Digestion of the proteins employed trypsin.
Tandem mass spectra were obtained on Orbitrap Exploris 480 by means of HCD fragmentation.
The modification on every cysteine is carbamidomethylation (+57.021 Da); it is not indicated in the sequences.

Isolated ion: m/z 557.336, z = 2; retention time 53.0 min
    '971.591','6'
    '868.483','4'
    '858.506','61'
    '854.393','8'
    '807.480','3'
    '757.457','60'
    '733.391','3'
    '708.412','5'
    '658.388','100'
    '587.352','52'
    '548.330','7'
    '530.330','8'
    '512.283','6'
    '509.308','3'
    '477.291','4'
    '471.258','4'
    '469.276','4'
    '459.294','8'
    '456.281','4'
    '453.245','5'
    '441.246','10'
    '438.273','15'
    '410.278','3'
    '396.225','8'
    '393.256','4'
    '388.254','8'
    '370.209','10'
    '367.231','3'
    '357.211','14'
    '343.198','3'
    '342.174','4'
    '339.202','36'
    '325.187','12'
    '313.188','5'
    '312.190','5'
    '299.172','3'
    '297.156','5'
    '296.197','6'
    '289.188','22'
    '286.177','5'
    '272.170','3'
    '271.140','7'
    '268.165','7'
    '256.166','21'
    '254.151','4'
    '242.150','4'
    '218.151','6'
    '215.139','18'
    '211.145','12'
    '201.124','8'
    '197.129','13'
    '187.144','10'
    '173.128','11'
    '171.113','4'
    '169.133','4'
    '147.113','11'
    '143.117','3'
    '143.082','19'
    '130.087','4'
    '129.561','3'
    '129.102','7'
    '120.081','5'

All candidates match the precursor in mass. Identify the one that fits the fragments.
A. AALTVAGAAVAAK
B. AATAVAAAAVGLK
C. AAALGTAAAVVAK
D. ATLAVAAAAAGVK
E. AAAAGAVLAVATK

Candidate A: AALTVAGAAVAAK. The number of matched b and y ions is 15 for A, 3 for B, 4 for C, 8 for D and 5 for E.

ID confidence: 0.99
What each peak is:
129.102: y1-H2O
130.087: y1-NH3
143.082: b2
143.117: int. VA-CO
147.113: y1
171.113: int. VA
187.144: int. LT-CO
197.129: int. LT-H2O
201.124: y2-NH3
215.139: int. LT
218.151: y2
242.150: int. AAV
256.166: b3
268.165: int. ALT-H2O
271.140: int. AGAA
286.177: int. ALT
289.188: y3
299.172: int. VAGA
313.188: int. AAVA
339.202: b4-H2O
357.211: b4
388.254: y4
438.273: b5-H2O
456.281: b5
459.294: y5
477.291: y11-H2O++
509.308: b6-H2O
530.330: y6
548.330: p-H2O++
587.352: y7
658.388: y8
757.457: y9
807.480: b10-H2O
858.506: y10
971.591: y11